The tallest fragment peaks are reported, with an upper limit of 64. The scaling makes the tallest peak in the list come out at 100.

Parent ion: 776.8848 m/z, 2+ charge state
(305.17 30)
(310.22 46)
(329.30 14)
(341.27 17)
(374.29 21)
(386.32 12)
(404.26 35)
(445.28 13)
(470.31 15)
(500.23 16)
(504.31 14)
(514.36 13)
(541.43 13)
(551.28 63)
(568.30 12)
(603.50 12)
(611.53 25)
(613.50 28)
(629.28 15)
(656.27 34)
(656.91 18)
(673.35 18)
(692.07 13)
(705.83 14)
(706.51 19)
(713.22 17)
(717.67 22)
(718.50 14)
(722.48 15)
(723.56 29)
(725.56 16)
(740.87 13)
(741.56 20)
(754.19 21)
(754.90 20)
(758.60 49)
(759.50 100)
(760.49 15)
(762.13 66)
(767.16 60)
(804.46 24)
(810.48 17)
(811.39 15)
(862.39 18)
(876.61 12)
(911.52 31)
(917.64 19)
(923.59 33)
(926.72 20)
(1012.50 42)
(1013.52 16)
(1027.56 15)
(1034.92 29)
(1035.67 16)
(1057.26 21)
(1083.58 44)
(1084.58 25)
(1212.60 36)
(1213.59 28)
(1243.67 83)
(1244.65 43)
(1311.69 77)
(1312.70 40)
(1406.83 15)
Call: [Carbamidomethyl]-AIVEATTHFTDYK, probability 60%
Interpreted peaks:
y2 310.22
y5 673.35
y6 810.48
y7 911.52
y8 1012.50
y9 1083.58
y10 1212.60
y11 1311.69
b3 341.27
b4 470.31
b5 541.43
b9 1027.56
b9++ 514.36
b11 1243.67
y11++ or y5-NH3 656.27
b12 or y12-H2O 1406.83
y8 isotope 1013.52
y9 isotope 1084.58
y10 isotope 1213.59
b11 isotope 1244.65
y11 isotope 1312.70

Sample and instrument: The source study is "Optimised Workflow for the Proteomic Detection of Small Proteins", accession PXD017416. Material from Bacillus subtilis subsp. subtilis str. 168 was analysed. Conditions of this sample: strain: 168 trp+; material: cells (intracellular proteins); extract: Lys-C digest; method: LTQ Orbitrap Elite, CID. Fragment ions were generated by CID. Fragments were measured at unit resolution, so match them within 0.5 m/z.